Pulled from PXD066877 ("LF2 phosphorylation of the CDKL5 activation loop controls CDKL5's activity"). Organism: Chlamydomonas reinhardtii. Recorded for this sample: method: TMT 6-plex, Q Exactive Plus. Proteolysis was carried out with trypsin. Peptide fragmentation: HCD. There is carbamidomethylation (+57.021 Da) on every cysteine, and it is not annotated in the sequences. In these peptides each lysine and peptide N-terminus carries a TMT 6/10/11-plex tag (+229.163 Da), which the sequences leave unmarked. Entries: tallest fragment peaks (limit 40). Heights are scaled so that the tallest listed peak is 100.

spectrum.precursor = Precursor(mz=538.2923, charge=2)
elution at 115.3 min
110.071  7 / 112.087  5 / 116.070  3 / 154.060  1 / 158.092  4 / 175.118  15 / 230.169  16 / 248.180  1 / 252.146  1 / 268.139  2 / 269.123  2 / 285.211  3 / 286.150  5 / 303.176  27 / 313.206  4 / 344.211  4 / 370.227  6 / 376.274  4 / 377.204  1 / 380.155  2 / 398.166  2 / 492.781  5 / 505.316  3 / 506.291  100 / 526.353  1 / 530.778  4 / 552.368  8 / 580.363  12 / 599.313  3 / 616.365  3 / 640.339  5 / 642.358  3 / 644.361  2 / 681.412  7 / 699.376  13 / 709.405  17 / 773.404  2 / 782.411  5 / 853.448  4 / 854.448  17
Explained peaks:
mz,ion
175.118,y1
303.176,y2
642.358,y5
699.376,y6
377.204,b1
644.361,b4
773.404,b5
158.092,y1-NH3
286.150,y2-NH3
370.227,b2-CH4SO
580.363,b4-CH4SO
709.405,b5-CH4SO
616.365,a4
506.291,parent-CH4SO^2
112.087,imm(R-NH3)
230.169,whole tag
Candidate: M(+15.99)GPIEQR
Probability: 99%
Calculated mass: 1074.5695 Da
Error: +0.5 ppm
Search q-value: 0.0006
Neutral mass: 1074.570 Da